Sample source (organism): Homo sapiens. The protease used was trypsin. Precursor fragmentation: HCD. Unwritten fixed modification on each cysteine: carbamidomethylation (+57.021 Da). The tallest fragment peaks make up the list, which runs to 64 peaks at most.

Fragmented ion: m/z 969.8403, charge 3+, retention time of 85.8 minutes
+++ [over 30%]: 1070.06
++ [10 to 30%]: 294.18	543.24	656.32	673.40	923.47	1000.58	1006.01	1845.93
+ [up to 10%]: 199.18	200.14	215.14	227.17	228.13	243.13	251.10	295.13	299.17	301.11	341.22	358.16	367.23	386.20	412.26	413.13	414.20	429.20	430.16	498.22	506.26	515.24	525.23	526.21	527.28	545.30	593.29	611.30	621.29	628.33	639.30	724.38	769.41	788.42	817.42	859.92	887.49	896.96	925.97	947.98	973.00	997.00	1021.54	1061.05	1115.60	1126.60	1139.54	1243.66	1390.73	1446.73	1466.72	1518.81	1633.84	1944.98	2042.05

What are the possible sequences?
IEDANLIPPVPDDKFQDLVDAVRAEK
Estimated probability: 0.99

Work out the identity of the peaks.
199.18  LI-CO internal
200.14  NL-CO internal
215.14  a2
227.17  LI internal
228.13  NL internal
243.13  b2
294.18  PPV internal
299.17  ANL internal
301.11  DAN internal
341.22  NLI internal
358.16  b3
386.20  y7-NH3(2+)
412.26  ANLI internal
414.20  DANL internal
429.20  b4
430.16  EDAN internal
506.26  PPVPD internal
515.24  a5
525.23  b5-H2O
526.21  b5-NH3
543.24  b5
621.29  PPVPDD internal
628.33  a6
639.30  b6-NH3
656.32  b6
673.40  y6
769.41  b7
788.42  y7
817.42  y14(2+)
887.49  y8
896.96  b16(2+)
923.47  y16(2+)
973.00  y17(2+)
1000.58  y9
1021.54  y18(2+)
1061.05  y19-H2O(2+)
1070.06  y19(2+)
1115.60  y10
1126.60  y20(2+)
1243.66  y11
1390.73  y12
1518.81  y13
1633.84  y14
1845.93  y16
1944.98  y17
2042.05  y18

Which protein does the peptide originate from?
Thrombospondin-1 (THBS1, P07996), residues 61 to 86.

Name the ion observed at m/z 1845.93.
For m/z 1845.93, the assignment is y16: the last 16 residues (PDDKFQDLVDAVRAEK), charge 1+.

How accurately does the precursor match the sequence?
Computed m/z 969.8415, giving -1.2 ppm error.

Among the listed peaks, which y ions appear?
y6, y7, y8, y9, y10, y11, y12, y13, y14, y16, y17, y18, y19 and y20.